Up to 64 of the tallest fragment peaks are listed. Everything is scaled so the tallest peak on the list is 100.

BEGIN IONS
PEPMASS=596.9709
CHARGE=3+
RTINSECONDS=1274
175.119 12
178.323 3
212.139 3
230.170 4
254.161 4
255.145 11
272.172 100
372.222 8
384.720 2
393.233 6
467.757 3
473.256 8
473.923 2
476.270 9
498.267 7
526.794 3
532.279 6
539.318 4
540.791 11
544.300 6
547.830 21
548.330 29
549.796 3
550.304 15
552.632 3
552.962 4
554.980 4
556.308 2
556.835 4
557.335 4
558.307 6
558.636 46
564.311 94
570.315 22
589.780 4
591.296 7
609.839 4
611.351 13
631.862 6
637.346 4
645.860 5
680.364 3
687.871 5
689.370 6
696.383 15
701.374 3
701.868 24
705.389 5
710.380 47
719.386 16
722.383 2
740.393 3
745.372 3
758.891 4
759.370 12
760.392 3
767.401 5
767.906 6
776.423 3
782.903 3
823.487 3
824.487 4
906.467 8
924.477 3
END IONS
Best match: [+229.1629]-GGERRPS[+79.9663]EPLEPR
P(correct): 99%
Competing matches: none close
PTMs: a TMT 6/10/11-plex tag on the N-terminus and phosphorylation on S7
Formula: C69[13C]4H123N23[15N]O26P
Theoretical neutral mass: 1787.8883 Da
Cleavages seen: 6 of 12
Residues whose order the peaks leave open: G1-E3, P6-S7, P9-E11
Fragment matches: 175.119 = y1, 230.170 = cleaved tag, 254.161 = y2-H2O, 255.145 = y2-NH3, 272.172 = y2, 384.720 = b5-NH3²⁺, 393.233 = b5²⁺, 473.256 = b3, 476.270 = b7-H3PO4²⁺, 540.791 = b8-H3PO4²⁺, 564.311 = parent-H3PO4³⁺, 589.780 = b8²⁺, 591.296 = parent-NH3³⁺, 609.839 = y10-H3PO4²⁺, 611.351 = y5, 645.860 = b10-H3PO4²⁺, 710.380 = b11-H3PO4²⁺, 722.383 = y6-H2O, 740.393 = y6, 759.370 = b11²⁺, 906.467 = y8-H3PO4

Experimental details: Sample origin: Mus musculus. Experimental condition: strain: C57BL/6J; material: quadriceps muscle; extract: TiO2 phosphopeptide enrichment (acetyl-lysine flow-through); sex: male; mixed groups: young, aged, aged + Corylin, pooled reference. The proteins had been digested by trypsin. Acquired on Orbitrap Fusion Lumos.